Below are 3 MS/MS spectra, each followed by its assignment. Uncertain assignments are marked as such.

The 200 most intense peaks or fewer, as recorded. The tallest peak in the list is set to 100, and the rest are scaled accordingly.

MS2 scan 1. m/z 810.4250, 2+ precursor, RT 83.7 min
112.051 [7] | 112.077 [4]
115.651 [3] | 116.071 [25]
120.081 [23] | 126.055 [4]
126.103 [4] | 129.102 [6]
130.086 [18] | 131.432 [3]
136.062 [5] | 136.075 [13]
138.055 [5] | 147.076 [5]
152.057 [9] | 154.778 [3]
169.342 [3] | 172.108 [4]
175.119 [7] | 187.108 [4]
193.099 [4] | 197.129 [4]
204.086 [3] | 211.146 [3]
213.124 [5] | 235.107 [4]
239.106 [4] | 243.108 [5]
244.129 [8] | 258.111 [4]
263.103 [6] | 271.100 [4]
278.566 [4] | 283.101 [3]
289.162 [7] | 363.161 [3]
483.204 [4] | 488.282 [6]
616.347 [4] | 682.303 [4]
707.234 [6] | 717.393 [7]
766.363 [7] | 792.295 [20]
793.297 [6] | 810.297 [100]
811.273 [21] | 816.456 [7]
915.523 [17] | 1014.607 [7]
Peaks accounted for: y6 = 488.282, y8 +GA = 616.347, y9 +T = 717.393, y10 +V = 816.456, y11 +V = 915.523, y12 +V = 1014.607, b2 +FD = 263.103, y1-H2O = 129.102, y1-NH3 = 130.086, y2-NH3 = 187.108, a2 = 235.107, int(GAGG) = 243.108, Imm-F = 120.081
Top hit: FDNQTVVVTGAGGGLGK (fairly confident, 90%)
Molecular formula: C70H114N20O24
Error: +2.4 ppm
Order not fixed by the main ion series: F1-D2, N3-T5, G10-A11, G12-K17

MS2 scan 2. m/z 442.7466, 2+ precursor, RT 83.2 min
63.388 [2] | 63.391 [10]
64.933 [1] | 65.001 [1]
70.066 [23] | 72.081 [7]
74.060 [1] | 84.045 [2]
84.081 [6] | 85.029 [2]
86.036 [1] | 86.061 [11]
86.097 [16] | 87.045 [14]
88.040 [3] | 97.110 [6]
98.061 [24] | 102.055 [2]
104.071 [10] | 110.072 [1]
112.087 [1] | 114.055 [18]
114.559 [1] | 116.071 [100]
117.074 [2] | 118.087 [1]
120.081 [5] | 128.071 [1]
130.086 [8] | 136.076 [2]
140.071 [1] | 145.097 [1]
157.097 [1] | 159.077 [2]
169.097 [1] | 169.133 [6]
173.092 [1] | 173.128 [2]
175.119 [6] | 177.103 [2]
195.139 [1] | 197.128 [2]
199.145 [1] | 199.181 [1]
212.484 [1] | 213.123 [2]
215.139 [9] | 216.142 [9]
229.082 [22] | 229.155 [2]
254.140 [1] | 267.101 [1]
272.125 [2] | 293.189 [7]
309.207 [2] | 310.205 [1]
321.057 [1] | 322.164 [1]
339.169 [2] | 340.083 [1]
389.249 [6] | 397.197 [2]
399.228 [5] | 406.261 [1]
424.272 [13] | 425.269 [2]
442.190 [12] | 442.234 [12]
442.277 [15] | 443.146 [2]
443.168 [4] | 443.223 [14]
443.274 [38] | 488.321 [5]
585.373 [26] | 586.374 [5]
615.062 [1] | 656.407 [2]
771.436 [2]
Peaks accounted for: y1 +R = 175.119, y3 +TL = 389.249, y4 +V = 488.321, y5 +P = 585.373, y5^2 = 293.189, y6 +A = 656.407, y7 +D = 771.436, b1 +[+42.0106]-A = 114.055, b2 +D = 229.082, a1 = 86.061, a3 = 272.125, Imm-P = 70.066, Imm-V = 72.081, Imm-T = 74.060, Imm-L/I = 86.097, Imm-D = 88.040, Imm-R-NH3 = 112.087, y5 M+1 = 586.374
Top hit: [+42.0106]-ADAPVTLR (confident, 99%)
Molecular formula: C38H65N11O13
Error: +2.6 ppm
Order not fixed by the main ion series: T6-L7

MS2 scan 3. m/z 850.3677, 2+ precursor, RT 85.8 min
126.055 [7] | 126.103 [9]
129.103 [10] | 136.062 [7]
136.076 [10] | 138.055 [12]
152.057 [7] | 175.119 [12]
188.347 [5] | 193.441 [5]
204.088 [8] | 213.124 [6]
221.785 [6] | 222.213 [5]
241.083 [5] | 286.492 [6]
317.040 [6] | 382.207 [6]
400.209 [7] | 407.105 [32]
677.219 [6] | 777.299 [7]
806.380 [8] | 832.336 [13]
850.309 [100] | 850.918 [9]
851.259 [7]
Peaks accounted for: nothing assigned
Top hit: none found

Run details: Conditions of this sample: material: archaeological vase residue (pulverized pottery); extract: peptide extraction (TEAB, 50% acetonitrile, acetonitrile). The protease here was trypsin. Tandem mass spectra were obtained on Q Exactive Plus by means of HCD fragmentation.